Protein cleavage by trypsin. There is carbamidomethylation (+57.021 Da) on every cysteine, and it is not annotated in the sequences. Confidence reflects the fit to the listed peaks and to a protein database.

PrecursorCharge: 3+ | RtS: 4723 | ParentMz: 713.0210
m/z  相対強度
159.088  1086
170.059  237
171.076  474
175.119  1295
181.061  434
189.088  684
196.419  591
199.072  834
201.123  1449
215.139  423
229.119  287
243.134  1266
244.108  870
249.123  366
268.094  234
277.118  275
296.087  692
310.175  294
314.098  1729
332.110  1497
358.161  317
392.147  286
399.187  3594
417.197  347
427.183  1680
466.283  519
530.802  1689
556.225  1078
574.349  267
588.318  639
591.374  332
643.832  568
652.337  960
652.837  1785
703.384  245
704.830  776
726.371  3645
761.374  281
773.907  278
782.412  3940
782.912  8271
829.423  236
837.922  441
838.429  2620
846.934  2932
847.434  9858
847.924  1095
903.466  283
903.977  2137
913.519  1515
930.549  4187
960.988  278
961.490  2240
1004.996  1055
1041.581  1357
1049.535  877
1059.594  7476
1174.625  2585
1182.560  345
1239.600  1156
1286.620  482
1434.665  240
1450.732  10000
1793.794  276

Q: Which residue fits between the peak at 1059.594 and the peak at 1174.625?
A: The match is aspartate (D): gap 115.031, residue mass 115.027.

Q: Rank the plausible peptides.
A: ESDIELFEDEPIEFIRR (high, 99%)

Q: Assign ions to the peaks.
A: y1 = 175.12, a2 = 189.09, b2-H2O = 199.07, internal-DI-CO = 201.12, internal-IE-CO = 215.14, internal-DI = 229.12, internal-IE = 243.13, internal-FE-CO = 249.12, internal-FE = 277.12, b3-H2O = 314.10, b3 = 332.11, internal-DIE = 358.16, internal-FED = 392.15, b4-H2O = 427.18, b5-H2O = 556.23, y4-NH3 = 574.35, y4 = 591.37, y10 2+ = 652.34, y5-NH3 = 703.38, y12-NH3 2+ = 773.91, y12 2+ = 782.41, y13-H2O 2+ = 837.92, y13-NH3 2+ = 838.43, y13 2+ = 846.93, y14 2+ = 903.47, y7-NH3 = 913.52, y7 = 930.55, y15 2+ = 960.99, y8-H2O = 1041.58, y8 = 1059.59, y9 = 1174.63, y11 = 1450.73

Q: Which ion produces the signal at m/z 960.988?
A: The peak at m/z 960.988 comes from y15 2+, that is, the last 15 residues (DIELFEDEPIEFIRR), charge 2+.

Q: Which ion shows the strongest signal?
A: The identity of the m/z 1450.732 peak is y11: the last 11 residues (FEDEPIEFIRR), charge 1+.

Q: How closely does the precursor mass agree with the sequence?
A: Calculated m/z 713.0198 implies an error of +1.7 ppm.

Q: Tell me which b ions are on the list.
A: b3.